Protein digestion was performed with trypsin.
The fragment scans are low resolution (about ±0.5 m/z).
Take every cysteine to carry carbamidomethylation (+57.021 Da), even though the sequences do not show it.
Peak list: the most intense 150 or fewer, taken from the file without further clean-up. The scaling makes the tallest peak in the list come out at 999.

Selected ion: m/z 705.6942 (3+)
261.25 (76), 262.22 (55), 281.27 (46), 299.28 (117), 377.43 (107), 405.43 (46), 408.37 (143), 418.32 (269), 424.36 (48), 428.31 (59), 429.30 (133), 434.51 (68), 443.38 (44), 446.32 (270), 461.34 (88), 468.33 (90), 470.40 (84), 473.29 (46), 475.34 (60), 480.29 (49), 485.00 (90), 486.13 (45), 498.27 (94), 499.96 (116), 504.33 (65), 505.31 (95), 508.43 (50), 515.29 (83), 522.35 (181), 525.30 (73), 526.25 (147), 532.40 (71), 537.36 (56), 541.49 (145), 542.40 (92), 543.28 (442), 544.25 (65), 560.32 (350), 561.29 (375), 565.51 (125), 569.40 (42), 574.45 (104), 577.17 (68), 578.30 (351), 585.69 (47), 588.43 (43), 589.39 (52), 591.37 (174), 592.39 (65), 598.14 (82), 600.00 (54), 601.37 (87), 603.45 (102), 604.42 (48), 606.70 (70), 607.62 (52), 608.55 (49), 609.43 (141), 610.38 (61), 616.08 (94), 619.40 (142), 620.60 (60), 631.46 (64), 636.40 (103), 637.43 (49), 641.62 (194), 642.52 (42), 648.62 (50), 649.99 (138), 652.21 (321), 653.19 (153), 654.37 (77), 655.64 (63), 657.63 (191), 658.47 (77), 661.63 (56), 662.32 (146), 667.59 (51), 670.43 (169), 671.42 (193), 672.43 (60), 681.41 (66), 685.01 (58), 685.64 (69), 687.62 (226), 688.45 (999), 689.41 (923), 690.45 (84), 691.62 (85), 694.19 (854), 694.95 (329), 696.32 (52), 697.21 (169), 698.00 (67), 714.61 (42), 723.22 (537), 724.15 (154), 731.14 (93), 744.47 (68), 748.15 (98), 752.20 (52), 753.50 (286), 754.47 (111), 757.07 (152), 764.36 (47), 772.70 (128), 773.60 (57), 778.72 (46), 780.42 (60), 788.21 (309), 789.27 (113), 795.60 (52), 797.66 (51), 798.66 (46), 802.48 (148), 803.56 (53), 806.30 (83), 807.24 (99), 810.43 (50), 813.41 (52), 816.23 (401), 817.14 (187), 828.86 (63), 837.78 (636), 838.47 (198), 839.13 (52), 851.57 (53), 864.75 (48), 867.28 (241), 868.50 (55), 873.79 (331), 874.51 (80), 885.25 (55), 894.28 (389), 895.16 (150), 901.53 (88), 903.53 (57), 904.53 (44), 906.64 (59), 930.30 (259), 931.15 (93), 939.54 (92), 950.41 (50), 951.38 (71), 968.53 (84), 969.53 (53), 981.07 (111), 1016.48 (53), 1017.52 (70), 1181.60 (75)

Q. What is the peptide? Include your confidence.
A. QQLDSVYSLLTNPSVTHGR (0.90)

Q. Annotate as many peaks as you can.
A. y7++ at 377.43; y4 at 470.40; y9++ at 485.00; y10++ at 541.49; y5 at 569.40; b10++ at 574.45; y11++ at 598.14; y12++ at 641.62; b6 at 671.42; b6 isotope at 672.43; y13++ at 723.22; y7 at 753.50; y7 isotope at 754.47; y14++ at 772.70; y15++ at 816.23; y16++ at 873.79; y17++ at 930.30; y9 at 968.53; y9 isotope at 969.53